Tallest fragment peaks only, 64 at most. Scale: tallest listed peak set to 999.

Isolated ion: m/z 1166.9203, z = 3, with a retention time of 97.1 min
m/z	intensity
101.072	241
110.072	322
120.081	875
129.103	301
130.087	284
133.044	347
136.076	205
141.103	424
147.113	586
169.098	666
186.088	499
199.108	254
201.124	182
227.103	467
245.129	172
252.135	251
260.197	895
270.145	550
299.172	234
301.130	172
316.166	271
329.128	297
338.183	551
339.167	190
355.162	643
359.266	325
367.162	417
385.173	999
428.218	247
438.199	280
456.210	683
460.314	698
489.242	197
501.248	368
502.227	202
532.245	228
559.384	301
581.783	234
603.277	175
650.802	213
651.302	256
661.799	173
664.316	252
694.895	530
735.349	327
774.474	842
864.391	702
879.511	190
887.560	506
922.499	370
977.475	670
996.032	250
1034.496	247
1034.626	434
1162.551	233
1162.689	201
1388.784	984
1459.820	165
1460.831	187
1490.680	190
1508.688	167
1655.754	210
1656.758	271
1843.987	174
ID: TVHYYAELGQC(+57.02)SVFPATDAPEQFISQVTVLK (near certain)
Chemical formula: C159H240N38O49S; Theoretical neutral mass: 3497.7177 Da; Error: +6.1 ppm; Cleavages seen: 23 of 30; From protein: Serine/threonine-protein kinase PLK2 (PLK2, Q9NYY3); Protein's organism: Homo sapiens
Peak labels: immonium Q (101.072), immonium H (110.072), immonium F (120.081), y1-H2O (129.103), y1-NH3 (130.087), immonium C(cam) (133.044), immonium Y (136.076), internal PA-CO (141.103), y1 (147.113), internal PA (169.098), internal GQ (186.088), internal PE-CO (199.108), b2 (201.124), internal PE (227.103), internal FP (245.129), internal PAT-H2O (252.135), y2 (260.197), internal PAT (270.145), internal LGQ (299.172), internal HY (301.130), internal FPA (316.166), b3 (338.183), internal PEQ (355.162), y3 (359.266), internal PATD (385.173), internal ELGQ (428.218), internal PATDA (456.210), y4 (460.314), b8 2+ (489.242), b4 (501.248), y5 (559.384), b10 2+ (581.783), b11 2+ (661.799), b5 (664.316), y12 2+ (694.895), b6 (735.349), y7 (774.474), b7 (864.391), y8 (887.560), y17 2+ (922.499), b8 (977.475), y18 2+ (996.032), b9 (1034.496), y9 (1034.626), b10 (1162.551), y10 (1162.689), y12 (1388.784), y13 (1459.820), y13 13C (1460.831), b13-H2O (1490.680), b13 (1508.688), b14 (1655.754), b14 13C (1656.758), y17 (1843.987)

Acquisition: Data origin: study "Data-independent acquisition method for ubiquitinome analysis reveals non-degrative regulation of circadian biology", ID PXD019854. This sample is of Homo sapiens origin. Conditions of this sample: strain: U2OS; material: cells; treatment: MG132 (proteasome inhibitor); dose: 10 µM; time: 4 h; medium: DMEM with 10% fetal bovine serum; extract: diGly (K-ε-GG) antibody enrichment; fraction: pool P2. The digestion used trypsin. MS instrument: Q Exactive | fragmentation: HCD.